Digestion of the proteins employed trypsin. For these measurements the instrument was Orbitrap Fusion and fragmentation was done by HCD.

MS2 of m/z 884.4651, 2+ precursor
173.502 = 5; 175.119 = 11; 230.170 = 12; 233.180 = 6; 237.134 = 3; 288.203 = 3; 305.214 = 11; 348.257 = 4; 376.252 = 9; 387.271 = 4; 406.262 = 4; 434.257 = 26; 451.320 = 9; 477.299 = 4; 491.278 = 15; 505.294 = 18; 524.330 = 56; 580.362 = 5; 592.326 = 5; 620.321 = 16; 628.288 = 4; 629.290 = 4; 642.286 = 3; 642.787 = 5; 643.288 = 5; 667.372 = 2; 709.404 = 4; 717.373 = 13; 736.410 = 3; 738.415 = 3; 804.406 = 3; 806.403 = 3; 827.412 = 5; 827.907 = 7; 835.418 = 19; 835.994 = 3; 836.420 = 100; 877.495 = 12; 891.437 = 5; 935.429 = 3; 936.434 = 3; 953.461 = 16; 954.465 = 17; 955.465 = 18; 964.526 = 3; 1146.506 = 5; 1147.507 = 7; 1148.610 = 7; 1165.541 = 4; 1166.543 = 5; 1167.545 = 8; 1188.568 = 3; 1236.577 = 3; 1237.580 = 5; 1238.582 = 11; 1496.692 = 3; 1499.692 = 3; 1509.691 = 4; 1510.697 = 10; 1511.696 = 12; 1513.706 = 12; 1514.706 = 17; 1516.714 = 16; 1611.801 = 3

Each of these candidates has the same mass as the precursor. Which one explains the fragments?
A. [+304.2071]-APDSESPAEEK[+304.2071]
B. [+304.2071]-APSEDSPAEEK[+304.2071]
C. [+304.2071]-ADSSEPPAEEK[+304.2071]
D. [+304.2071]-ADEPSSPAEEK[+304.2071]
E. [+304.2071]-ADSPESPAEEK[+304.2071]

Chosen: D ([+304.2071]-ADEPSSPAEEK[+304.2071]).

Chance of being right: 99%
Fragment matches:
305.21 → whole tag
348.26 → a1
376.25 → b1
451.32 → y1
491.28 → b2
580.36 → y2
592.33 → a3
620.32 → b3
709.40 → y3
717.37 → b4
804.41 → b5
877.50 → y5
891.44 → b6
964.53 → y6
1148.61 → y8
1188.57 → b9